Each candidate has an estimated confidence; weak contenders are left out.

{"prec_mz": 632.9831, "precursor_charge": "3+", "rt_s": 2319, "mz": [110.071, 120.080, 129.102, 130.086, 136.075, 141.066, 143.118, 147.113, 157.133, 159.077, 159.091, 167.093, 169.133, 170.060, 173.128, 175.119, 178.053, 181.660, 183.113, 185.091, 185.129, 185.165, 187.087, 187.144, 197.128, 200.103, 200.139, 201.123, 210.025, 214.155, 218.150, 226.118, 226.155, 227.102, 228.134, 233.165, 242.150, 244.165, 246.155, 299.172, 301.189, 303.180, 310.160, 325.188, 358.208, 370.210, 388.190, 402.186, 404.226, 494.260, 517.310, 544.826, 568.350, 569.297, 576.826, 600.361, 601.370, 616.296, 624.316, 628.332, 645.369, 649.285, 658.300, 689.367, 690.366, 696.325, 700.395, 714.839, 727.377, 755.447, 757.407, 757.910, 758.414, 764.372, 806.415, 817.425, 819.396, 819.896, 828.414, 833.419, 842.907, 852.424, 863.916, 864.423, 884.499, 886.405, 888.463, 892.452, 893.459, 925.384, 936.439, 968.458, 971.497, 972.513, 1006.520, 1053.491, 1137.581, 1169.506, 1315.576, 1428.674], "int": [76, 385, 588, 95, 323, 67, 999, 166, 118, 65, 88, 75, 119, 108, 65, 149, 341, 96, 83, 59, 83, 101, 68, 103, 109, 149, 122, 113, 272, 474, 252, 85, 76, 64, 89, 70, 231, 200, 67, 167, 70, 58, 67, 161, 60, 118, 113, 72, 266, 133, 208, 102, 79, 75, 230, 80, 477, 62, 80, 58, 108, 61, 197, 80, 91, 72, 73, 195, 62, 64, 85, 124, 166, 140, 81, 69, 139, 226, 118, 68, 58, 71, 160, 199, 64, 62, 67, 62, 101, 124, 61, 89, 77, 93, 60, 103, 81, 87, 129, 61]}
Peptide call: [+57.0215]-LAQVIFDKNDSDFEAK (confidence 0.80)
Neutral mass: 1895.927 Da
What each peak is:
143.118  a1
129.102  y1-H2O
214.155  a2
120.080  Imm-F
218.150  y2
242.150  b2
819.896  y14-NH3++
864.423  y15++ isotope
658.300  y11++
714.839  y12++
299.172  AQV internal
147.113  y1
863.916  y15++
764.372  y13++
819.396  y14-H2O++
494.260  y4
1315.576  y11
925.384  y8
200.139  y2-H2O
828.414  y14++
370.210  b3
201.123  y2-NH3
1053.491  y9
130.086  y1-NH3
696.325  y6
649.285  y11-H2O++
1428.674  y12

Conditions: The biological material was derived from Mus musculus. Conditions of this sample: material: keratinocytes; genotype: Cre-inducible TurboID-MAP3K1 transgenic. Proteins were digested with trypsin. Instrument = Orbitrap Eclipse; fragmentation = HCD.